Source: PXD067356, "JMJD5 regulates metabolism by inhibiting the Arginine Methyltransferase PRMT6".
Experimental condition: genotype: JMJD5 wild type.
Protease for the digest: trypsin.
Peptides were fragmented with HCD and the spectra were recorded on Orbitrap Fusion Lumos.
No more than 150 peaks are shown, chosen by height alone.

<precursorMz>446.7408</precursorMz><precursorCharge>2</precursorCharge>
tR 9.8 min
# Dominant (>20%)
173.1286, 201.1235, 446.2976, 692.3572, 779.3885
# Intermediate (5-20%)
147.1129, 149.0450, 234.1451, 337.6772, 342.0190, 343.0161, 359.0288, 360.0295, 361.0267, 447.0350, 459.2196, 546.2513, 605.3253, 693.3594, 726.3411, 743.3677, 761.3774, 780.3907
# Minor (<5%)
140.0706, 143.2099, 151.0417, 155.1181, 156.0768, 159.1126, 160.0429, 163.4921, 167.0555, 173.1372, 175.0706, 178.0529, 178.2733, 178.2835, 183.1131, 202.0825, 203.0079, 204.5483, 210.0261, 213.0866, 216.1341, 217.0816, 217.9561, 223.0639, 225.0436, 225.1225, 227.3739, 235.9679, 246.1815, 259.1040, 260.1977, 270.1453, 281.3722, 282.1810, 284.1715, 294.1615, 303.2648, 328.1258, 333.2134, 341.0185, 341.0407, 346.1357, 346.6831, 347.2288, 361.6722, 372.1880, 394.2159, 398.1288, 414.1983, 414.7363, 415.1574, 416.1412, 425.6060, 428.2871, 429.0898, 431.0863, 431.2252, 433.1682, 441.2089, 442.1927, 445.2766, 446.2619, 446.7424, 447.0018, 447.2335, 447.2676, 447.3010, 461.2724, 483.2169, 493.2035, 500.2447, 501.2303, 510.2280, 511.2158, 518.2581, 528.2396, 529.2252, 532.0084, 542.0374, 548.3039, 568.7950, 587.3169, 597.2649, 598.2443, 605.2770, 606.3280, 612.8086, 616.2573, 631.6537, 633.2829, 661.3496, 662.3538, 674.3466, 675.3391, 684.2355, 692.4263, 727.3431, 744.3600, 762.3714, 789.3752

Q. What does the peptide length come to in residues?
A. The peptide has 9 residues.

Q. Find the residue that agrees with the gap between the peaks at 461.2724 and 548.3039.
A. Difference 87.0315, in line with serine (S) (residue mass 87.0320).

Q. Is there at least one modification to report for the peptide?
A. The answer is no.

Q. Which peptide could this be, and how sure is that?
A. ISSGSNISK
Confidence: 0.99
Next best: none in contention

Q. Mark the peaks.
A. y1 (147.1129), y2 (234.1451), y3 (347.2288), y4 (461.2724), y5 (548.3039), y6 (605.3253), y7 (692.3572), y7²⁺ (346.6831), y8 (779.3885), b2 (201.1235), b6 (546.2513), y2-H2O (216.1341), y6-H2O (587.3169), y6-H2O²⁺ (294.1615), y7-H2O (674.3466), y7-H2O²⁺ (337.6772), y8-H2O (761.3774), b2-H2O (183.1131), b3-H2O (270.1453), b5-H2O (414.1983), b6-H2O (528.2396), b6-NH3 (529.2252), a2 (173.1286), a6 (518.2581), precursor²⁺ (446.7424), SS internal (175.0706), SN internal (202.0825), GSN internal (259.1040), SGSN internal (346.1357), GSNI internal (372.1880), y6 M+1 (606.3280), y7 M+1 (693.3594), y8 M+1 (780.3907)

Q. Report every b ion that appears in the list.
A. b2 and b6.